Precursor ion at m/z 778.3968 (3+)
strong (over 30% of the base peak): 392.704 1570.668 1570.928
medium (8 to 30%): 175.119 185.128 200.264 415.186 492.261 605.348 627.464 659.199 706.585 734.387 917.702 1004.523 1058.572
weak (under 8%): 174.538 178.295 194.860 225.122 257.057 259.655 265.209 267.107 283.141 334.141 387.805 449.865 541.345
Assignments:
175.119,y1
492.261,y4
605.348,y5
734.387,y6
1004.523,y9
185.128,b2
541.345,y5-CH4SO
415.186,internal VDEA
Likeliest peptide: ALVDEAVDANAFIAAQEIGM[Oxidation]LR [probable, 90%]
Monoisotopic mass: 2332.1733 Da
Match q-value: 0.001
Observed mass: 2332.169 Da

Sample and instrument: Sample organism: Schistosoma mansoni. Protein cleavage by trypsin.